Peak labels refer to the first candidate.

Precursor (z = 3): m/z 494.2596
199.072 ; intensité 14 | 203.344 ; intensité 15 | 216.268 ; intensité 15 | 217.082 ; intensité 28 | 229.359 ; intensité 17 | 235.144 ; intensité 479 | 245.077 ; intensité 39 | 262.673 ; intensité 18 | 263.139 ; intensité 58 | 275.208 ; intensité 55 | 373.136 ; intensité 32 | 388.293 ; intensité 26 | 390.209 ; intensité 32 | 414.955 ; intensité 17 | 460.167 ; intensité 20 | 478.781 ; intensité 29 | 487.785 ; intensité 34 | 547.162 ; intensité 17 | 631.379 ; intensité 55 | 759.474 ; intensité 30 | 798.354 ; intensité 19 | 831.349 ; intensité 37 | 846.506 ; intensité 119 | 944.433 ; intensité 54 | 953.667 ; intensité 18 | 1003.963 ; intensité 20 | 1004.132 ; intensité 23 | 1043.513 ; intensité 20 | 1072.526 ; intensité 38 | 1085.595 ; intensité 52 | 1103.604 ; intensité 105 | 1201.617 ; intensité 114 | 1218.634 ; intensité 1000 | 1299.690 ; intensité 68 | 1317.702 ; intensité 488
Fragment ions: y2 +KK = 275.208, y3 +L = 388.293, y5 +NE = 631.379, y6 +K = 759.474, y7 +S = 846.506, y8^2 +Q = 487.785, y9 +E = 1103.604, y10 +D = 1218.634, y11 +V = 1317.702, b2 +YV = 263.139, y8-18^2 = 478.781, y9-18 = 1085.595, y10-17 = 1201.617, y11-18 = 1299.690, a2 = 235.144, internal DE-28 = 217.082, internal DE = 245.077, internal DEQ = 373.136, internal DEQS = 460.167
Candidate sequences:
  YVDEQSKNELKK | 99%
Modifications: none
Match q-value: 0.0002
Source protein: Small ribosomal subunit protein uS9A (RPS16A, P0CX51)
Species: Saccharomyces cerevisiae
Residues whose order the peaks leave open: N8-E9

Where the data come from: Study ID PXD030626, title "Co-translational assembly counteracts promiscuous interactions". The sample analysed here came from Saccharomyces cerevisiae. Proteolysis was carried out with trypsin. Mass spectrometer: Orbitrap Fusion Lumos. These are deconvoluted peaks, so an ion of higher charge, the precursor included, can appear at its 1+ m/z.